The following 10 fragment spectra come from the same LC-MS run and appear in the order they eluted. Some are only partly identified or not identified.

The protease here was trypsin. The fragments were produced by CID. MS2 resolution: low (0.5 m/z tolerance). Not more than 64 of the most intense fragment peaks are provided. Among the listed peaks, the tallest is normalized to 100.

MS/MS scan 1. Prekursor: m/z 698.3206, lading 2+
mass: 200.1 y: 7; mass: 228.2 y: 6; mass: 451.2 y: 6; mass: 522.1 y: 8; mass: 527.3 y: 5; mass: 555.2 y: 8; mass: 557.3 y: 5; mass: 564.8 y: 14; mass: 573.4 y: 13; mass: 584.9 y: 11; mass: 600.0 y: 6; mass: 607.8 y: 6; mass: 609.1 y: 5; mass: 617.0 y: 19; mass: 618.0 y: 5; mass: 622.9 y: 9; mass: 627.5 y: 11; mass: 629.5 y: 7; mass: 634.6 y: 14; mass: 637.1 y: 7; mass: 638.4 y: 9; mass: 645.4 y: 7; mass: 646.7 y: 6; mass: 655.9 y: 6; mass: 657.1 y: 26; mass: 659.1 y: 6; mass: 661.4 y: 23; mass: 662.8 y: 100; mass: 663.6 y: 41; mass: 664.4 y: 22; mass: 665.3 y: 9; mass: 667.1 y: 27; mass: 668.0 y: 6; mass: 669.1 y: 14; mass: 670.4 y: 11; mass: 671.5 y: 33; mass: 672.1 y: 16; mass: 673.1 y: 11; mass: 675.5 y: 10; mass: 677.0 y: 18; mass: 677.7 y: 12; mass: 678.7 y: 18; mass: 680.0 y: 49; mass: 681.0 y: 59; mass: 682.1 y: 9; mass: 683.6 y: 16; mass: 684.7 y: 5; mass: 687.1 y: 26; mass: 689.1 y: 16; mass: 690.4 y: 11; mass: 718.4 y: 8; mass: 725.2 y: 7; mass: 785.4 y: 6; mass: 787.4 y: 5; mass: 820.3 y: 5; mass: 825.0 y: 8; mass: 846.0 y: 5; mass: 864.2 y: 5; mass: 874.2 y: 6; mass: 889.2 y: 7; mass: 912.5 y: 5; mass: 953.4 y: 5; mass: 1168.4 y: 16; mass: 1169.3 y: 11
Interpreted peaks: no assignments
Proposed peptides: no reliable match

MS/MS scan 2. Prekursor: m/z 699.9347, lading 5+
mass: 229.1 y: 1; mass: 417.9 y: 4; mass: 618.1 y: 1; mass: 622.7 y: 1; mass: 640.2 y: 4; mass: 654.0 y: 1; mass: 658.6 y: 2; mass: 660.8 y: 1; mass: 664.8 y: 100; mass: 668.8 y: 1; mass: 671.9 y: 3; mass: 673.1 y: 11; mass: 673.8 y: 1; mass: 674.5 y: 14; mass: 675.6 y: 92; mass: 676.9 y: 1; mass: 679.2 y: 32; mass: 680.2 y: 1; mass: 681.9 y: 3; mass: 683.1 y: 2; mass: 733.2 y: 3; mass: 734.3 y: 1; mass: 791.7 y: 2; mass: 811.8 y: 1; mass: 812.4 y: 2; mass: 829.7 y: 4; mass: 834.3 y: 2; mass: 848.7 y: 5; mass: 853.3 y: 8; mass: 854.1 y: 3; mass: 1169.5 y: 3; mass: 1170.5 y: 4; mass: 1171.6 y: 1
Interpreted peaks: no assignments
Proposed peptides: unassigned

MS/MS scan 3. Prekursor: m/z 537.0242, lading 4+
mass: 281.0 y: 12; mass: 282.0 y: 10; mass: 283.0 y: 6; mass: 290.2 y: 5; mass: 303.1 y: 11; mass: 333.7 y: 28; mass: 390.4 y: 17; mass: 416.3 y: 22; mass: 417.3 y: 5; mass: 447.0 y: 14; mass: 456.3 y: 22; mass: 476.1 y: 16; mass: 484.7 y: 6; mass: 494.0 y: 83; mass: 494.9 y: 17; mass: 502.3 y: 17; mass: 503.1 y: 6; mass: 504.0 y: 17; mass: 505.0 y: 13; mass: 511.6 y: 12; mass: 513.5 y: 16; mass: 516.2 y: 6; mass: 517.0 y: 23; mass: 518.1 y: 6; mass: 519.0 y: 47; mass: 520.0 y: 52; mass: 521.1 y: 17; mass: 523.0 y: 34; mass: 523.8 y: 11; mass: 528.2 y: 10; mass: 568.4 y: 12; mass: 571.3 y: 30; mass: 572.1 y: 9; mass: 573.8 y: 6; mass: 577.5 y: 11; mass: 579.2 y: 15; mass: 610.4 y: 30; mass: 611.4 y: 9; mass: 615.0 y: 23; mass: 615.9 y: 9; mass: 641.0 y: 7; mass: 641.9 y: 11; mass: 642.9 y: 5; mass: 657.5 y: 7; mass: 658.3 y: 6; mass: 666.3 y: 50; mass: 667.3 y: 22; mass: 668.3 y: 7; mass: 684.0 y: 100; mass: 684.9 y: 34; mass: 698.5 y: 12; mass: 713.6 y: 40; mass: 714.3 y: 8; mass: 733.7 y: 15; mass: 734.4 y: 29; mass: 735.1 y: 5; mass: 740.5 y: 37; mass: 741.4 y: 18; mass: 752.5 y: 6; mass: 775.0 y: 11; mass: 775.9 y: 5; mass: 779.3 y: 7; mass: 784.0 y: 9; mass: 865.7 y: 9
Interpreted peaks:
303.1: y2
416.3: y3
579.2: y4
290.2: y4^2
666.3: y5
333.7: y5^2
779.3: y6
390.4: y6^2
519.0: y12^3
610.4: b10^2
684.0: b11^2
740.5: b12^2
494.0: b12^3
784.0: b13^2
523.0: b13^3
865.7: b14^2
775.0: b13-H2O^2
417.3: y3 13C
667.3: y5 13C
Proposed peptides: {"(+57.02)-KYEGGRELNDFISYLQR": "40%", "KYEGGRELND(+57.02)FISYLQR": "5%", "KYEGGRE(+57.02)LNDFISYLQR": "5%", "KYE(+57.02)GGRELNDFISYLQR": "5%", "another sequence or form": "45%"}

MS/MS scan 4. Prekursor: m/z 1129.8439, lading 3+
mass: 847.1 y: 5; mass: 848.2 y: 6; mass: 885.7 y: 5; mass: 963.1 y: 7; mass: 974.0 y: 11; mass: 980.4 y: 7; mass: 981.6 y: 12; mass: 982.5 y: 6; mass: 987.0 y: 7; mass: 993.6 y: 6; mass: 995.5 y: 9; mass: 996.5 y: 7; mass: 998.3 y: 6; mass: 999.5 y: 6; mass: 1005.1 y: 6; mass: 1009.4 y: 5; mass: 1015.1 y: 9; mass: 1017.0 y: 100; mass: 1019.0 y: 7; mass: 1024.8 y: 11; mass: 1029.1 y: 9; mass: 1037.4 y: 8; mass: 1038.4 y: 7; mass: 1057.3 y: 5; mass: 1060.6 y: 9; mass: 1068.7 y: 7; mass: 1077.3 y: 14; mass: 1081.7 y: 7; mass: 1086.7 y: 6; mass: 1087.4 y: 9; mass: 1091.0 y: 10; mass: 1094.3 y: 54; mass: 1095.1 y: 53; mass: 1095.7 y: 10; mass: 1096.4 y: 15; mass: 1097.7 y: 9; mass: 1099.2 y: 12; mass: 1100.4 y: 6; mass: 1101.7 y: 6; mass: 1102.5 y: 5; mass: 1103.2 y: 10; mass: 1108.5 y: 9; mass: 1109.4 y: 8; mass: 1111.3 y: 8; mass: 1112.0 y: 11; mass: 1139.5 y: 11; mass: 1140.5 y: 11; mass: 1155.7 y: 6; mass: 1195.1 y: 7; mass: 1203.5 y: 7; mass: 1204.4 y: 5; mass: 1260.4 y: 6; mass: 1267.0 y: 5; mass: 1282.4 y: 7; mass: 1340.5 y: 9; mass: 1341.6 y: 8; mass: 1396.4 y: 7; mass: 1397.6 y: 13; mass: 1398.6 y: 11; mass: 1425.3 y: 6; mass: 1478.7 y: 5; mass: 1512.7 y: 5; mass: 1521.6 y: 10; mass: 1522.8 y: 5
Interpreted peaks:
980.4: y9
1037.4: y21^2
1111.3: y22^2
1139.5: y23^2
1340.5: y26^2
1397.6: y27^2
1521.6: y29^2
1024.8: b18^2
Proposed peptides: {"ESESC(+57.02)DC(+57.02)LQGFQIVHSLGGGTGSGM(+15.99)GTLLMNK at M+1": "55%", "ESESC(+57.02)DC(+57.02)LQGFQIVHSLGGGTGSGMGTLLM(+15.99)NK at M+1": "35%"}

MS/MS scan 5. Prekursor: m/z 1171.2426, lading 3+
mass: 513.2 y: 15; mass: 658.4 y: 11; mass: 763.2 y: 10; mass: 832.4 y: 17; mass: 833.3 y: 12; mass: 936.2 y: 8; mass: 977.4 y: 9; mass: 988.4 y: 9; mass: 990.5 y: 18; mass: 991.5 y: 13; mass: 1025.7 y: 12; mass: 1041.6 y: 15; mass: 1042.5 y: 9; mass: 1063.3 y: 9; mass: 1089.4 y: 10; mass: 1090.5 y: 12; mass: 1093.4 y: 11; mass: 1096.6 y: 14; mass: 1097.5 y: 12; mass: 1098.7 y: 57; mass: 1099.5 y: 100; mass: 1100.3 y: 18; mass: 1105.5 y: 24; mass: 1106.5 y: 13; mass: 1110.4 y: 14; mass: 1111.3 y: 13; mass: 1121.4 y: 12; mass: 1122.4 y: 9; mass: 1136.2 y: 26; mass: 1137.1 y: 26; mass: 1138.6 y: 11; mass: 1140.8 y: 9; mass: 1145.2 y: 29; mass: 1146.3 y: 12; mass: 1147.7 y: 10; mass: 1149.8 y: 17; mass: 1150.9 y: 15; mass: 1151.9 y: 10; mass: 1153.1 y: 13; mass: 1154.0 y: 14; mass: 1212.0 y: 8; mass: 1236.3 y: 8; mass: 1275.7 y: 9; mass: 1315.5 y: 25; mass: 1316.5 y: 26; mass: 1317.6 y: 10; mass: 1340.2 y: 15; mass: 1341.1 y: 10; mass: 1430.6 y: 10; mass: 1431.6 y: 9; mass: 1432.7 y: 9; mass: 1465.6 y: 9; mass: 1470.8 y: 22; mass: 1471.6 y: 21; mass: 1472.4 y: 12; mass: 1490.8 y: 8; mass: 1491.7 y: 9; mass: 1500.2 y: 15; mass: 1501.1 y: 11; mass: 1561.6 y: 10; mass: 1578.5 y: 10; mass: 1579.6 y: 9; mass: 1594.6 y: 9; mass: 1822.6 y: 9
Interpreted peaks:
513.2: y5
832.4: y8
988.4: y10
1089.4: y11
1315.5: y13
658.4: y13^2
1430.6: y14
936.2: y18^2
1470.8: y27^2
1098.7: b20^2
1212.0: b22^2
1340.2: b25^2
1490.8: b28-H2O^2
1316.5: y13 13C
1431.6: y14 13C
Proposed peptides: {"SEPGTVPFDRVLLNDGGYYDPETGVFTAPLAGR at M+1": "40%", "SEPGTVPFDRVLLN(+0.98)DGGYYDPETGVFTAPLAGR": "30%", "another sequence or form": "30%"}

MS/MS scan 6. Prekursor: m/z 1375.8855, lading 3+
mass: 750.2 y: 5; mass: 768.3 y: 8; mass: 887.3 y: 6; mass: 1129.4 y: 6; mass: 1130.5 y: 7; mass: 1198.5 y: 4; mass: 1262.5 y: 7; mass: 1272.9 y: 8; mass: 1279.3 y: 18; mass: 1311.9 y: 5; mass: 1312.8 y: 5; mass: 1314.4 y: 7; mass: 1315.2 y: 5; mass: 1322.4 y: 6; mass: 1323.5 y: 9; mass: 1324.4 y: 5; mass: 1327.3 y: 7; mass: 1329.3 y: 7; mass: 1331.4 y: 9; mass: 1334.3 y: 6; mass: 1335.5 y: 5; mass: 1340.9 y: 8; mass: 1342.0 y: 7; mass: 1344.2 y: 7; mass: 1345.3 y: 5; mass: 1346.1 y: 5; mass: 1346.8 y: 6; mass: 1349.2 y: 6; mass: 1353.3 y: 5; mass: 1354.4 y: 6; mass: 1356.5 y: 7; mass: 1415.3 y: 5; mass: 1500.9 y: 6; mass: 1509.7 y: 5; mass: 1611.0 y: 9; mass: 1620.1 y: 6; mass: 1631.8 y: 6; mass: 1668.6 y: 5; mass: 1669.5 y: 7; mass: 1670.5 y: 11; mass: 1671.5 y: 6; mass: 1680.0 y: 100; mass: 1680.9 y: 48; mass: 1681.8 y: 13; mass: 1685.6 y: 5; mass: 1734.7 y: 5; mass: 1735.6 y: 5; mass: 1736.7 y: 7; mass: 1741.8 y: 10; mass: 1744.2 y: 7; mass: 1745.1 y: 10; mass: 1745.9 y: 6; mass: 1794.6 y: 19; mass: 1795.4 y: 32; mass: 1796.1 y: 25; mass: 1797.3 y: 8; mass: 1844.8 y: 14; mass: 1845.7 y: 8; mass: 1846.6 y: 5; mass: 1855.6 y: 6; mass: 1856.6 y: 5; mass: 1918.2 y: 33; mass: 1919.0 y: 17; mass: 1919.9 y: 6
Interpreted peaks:
1680.0: y27^2
1744.2: y28^2
1794.6: y29^2
1918.2: y31^2
768.3: b6
1855.6: b15
1620.1: b26^2
1736.7: y14-H2O
1611.0: b26-H2O^2
1856.6: b15 13C
Proposed peptides: {"YQFVTEPEDEEDEEDEEEEEDDEDLEELEVLER and a sodium ion in place of a proton (+21.982 Da), position not fixed by the fragments": "40%", "another sequence or form": "60%"}

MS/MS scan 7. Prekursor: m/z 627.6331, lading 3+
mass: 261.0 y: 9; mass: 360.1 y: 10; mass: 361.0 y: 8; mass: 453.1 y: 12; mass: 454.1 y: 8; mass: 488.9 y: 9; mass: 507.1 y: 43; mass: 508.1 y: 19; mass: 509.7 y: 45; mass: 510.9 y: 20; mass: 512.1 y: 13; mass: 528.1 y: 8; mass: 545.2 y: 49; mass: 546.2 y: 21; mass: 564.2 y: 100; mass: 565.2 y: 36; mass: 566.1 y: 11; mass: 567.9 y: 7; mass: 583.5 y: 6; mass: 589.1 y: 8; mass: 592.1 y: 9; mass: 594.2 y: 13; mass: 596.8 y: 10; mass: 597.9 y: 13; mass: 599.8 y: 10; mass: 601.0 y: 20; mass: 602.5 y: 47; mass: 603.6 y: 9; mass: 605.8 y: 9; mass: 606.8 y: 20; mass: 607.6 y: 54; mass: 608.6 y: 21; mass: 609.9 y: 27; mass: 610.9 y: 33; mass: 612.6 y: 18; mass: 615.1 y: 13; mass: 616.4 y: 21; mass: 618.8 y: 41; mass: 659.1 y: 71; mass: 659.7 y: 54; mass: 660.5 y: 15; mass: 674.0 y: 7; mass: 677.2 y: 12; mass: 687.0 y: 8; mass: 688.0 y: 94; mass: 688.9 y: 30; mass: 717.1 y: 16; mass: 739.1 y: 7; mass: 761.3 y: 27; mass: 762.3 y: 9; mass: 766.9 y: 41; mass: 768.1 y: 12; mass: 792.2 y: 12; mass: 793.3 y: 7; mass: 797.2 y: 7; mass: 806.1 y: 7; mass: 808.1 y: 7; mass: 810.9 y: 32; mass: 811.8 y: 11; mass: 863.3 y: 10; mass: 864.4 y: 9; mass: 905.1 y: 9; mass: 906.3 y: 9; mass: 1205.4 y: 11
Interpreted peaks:
261.0: y2
360.1: y3
507.1: y4
564.2: y5
863.3: y8
488.9: y9^2
806.1: b6
509.7: b8^2
545.2: b9^2
659.7: b11^2
688.0: b12^2
761.3: b13^2
810.9: b14^2
602.5: b10^2 or y11^2
677.2: b5 or y6
508.1: y4 13C
565.2: y5 13C
Proposed peptides: {"C(+57.02)DLC(+57.02)QEVLADIGFVKN": "99%"}
Cleavages seen: 8 of 15

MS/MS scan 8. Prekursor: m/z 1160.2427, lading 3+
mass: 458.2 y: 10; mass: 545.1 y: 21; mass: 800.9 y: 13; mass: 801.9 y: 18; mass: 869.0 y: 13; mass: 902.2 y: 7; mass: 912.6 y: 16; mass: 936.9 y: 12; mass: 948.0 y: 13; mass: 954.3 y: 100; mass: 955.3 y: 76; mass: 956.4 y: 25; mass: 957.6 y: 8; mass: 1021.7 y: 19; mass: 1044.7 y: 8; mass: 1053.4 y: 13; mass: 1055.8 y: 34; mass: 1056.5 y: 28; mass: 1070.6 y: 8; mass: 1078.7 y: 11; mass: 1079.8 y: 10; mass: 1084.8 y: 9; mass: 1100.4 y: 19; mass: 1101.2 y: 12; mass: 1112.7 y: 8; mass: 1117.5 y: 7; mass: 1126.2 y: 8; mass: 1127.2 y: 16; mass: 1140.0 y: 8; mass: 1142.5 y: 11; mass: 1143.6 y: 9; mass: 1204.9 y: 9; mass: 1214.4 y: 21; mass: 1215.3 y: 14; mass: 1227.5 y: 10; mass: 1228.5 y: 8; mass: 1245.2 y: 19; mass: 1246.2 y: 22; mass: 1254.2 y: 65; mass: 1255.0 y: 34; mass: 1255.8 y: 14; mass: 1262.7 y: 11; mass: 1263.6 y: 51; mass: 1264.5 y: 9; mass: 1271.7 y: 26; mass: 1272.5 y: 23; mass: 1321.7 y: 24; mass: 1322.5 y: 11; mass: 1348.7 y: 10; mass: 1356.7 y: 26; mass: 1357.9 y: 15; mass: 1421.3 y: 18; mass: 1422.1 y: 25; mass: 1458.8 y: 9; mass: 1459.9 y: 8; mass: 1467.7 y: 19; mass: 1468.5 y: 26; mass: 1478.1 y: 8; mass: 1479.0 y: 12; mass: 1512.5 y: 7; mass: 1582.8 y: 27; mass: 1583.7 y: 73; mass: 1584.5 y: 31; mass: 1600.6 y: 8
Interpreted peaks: no assignments
Proposed peptides: no peptide assigned

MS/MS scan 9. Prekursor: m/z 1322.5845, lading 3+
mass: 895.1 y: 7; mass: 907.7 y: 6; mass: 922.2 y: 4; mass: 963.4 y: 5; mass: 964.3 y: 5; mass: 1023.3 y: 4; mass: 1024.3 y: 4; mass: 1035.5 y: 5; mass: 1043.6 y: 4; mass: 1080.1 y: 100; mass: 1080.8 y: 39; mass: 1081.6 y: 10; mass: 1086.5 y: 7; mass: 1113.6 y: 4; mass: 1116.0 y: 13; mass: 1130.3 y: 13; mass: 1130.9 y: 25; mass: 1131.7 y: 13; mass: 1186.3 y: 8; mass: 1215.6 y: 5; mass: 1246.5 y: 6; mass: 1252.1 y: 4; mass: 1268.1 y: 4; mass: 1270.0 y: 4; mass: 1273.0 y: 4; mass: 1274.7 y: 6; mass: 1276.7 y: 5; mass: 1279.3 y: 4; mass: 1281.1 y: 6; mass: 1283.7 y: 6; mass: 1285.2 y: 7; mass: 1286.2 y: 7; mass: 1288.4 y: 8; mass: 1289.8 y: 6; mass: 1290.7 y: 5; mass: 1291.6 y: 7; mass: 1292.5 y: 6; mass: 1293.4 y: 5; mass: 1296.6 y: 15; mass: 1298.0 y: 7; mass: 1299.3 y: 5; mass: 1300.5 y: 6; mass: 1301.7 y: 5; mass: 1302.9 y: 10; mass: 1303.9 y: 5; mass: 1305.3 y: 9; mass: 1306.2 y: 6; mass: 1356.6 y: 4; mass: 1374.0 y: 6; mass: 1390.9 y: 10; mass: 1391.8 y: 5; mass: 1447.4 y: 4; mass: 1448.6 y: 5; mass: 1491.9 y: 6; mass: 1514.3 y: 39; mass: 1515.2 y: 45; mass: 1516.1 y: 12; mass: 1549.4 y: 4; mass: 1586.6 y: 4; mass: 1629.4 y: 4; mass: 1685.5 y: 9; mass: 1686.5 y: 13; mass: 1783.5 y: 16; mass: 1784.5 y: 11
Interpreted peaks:
1023.3: y9
1186.3: y10
963.4: y17^2
1685.5: y29^2
1783.5: y31^2
1448.6: b13
1390.9: b25^2
1629.4: b28^2
Proposed peptides: {"ATEVPVSWDSFNN(+0.98)GDC(+57.02)FILDLGNNIYQWC(+57.02)GSGSNK": "40%", "ATEVPVSWDSFN(+0.98)NGDC(+57.02)FILDLGNNIYQWC(+57.02)GSGSNK": "5%", "another sequence or form": "55%"}

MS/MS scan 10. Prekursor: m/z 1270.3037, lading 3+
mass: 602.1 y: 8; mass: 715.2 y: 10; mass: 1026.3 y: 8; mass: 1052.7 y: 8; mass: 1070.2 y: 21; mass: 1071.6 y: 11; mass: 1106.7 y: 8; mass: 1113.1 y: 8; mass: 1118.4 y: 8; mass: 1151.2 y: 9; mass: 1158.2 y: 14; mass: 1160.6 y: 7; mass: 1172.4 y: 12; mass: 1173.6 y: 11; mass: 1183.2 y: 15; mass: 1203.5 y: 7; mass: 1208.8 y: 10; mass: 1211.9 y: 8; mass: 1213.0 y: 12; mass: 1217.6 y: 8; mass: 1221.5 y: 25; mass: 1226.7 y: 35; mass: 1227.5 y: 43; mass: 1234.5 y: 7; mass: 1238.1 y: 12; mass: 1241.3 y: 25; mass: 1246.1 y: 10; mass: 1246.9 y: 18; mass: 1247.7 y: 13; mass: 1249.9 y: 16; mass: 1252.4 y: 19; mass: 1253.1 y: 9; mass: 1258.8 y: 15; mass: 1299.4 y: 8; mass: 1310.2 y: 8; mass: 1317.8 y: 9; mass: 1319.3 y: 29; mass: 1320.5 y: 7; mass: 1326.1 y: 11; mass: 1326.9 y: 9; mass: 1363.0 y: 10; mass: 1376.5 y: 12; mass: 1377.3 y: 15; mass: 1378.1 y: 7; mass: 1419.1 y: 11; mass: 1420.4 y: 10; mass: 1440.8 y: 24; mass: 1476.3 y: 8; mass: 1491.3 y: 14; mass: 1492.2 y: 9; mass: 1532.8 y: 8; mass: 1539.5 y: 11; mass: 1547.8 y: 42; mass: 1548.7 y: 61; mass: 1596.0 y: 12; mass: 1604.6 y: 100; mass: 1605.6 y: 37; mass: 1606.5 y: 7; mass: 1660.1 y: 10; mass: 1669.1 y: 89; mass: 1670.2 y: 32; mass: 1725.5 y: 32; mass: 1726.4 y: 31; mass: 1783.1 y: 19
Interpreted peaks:
602.1: y5
715.2: y6
1118.4: y19^2
1183.2: y20^2
1326.1: y23^2
1319.3: b23^2
1440.8: b25^2
1491.3: b26^2
1547.8: b27^2
1604.6: b28^2
1669.1: b29^2
1113.1: b29^3
1725.5: b30^2
1226.7: b32^3
1227.5: b11-H2O
1310.2: b23-H2O^2
1660.1: b29-H2O^2
1217.6: a11 or y32^3
Proposed peptides: {"(+57.02)-TIDDLEETLASAKEENVEIHQTLDQTLLELNNL": "10%", "TID(+57.02)DLEETLASAKEENVEIHQTLDQTLLELNNL": "5%", "TIDD(+57.02)LEETLASAKEENVEIHQTLDQTLLELNNL": "5%", "TIDDLE(+57.02)ETLASAKEENVEIHQTLDQTLLELNNL": "5%", "another sequence or form": "75%"}